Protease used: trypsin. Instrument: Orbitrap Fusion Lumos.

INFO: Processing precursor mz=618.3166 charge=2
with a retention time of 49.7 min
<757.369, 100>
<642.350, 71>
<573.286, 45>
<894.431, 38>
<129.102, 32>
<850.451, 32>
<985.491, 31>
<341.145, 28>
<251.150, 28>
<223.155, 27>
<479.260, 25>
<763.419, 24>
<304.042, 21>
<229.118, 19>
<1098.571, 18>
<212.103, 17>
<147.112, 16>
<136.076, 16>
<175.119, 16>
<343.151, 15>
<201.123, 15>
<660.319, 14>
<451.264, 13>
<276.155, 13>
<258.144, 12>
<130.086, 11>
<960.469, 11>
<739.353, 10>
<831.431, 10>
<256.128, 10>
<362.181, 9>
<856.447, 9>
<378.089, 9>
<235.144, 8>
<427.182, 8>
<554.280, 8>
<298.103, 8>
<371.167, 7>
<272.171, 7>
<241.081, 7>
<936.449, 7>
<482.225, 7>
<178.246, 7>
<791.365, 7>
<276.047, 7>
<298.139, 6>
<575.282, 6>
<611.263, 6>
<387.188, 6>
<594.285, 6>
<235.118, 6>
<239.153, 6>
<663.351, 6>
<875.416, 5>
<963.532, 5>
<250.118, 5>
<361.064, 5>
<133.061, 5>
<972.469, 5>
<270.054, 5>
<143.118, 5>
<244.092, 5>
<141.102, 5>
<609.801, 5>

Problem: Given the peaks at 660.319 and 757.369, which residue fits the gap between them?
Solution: A residue mass of 97.053, that of proline (P), matches the observed gap of 97.050.

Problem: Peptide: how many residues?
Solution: 11 residues in total.

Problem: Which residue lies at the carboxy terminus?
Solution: Lysine, i.e. K.

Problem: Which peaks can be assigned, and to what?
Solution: 147.112 y1 +K, 276.155 y2 +E, 573.286 y5 +PAE, 660.319 y6 +S, 757.369 y7 +P, 894.431 y8 +H, 229.118 b2 +DL, 479.260 b4 +LH, 663.351 b6 +PS, 831.431 b8 +PA, 960.469 b9 +E, 129.102 y1-H2O, 130.086 y1-NH3, 258.144 y2-H2O, 387.188 y3-H2O, 201.123 a2, 451.264 a4, 609.801 precursor-NH3^2+, 256.128 internal SPA, 298.139 internal PAE, 427.182 internal PAEE, 482.225 internal PSPAE, 611.263 internal PSPAEE

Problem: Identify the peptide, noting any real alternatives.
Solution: DLLHPSPAEEK
Conf.: confident

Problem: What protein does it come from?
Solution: 40S ribosomal protein S27 (g.7690, A0A1B6G7W1, Cuerna arida), residues 35 to 45.

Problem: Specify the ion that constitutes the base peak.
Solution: The peak at m/z 757.369 belongs to y7, i.e. the last 7 residues (PSPAEEK), charge 1+.

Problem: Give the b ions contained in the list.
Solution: b2, b4, b6, b8 and b9.

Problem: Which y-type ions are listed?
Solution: y1, y2, y5, y6, y7 and y8.